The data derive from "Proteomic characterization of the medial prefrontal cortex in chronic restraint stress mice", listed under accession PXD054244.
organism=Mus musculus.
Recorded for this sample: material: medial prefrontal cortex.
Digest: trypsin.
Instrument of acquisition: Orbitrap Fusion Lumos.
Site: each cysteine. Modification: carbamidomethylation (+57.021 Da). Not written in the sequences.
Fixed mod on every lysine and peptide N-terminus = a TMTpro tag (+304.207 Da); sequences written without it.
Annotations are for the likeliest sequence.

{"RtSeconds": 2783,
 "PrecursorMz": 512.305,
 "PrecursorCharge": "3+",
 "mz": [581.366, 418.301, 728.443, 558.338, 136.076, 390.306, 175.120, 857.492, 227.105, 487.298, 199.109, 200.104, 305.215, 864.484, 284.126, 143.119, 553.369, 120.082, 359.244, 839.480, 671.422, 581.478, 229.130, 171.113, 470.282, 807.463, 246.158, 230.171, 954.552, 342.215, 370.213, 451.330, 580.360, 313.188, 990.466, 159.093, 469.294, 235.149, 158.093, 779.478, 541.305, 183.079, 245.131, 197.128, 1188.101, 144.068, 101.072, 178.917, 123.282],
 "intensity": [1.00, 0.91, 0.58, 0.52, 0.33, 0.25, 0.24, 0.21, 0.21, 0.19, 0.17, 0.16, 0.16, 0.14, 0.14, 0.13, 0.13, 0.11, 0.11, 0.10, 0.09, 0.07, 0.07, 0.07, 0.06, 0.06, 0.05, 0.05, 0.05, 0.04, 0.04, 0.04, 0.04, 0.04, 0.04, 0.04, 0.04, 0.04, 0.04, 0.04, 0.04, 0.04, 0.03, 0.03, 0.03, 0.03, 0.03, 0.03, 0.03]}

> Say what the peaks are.
581.366 [b2], 418.301 [b1], 728.443 [y7], 558.338 [y5], 136.076 [Y immonium], 390.306 [a1], 175.120 [y1], 857.492 [y8], 227.105 [internal PE], 487.298 [y4], 199.109 [internal PE-CO], 200.104 [internal AQ], 305.215 [intact tag], 864.484 [b5], 284.126 [internal PEG], 143.119 [internal GL-CO], 553.369 [a2], 359.244 [y3], 839.480 [y8-H2O], 671.422 [y6], 229.130 [y2-NH3], 171.113 [internal GL], 470.282 [y4-NH3], 807.463 [b4], 246.158 [y2], 954.552 [y9], 342.215 [y3-NH3], 370.213 [internal GLAQ], 313.188 [internal LAQ], 469.294 [y4-H2O], 158.093 [y1-NH3], 541.305 [y5-NH3], 101.072 [Q immonium]

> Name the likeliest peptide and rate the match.
LYPEGLAQLAR
Confidence: confident, 99%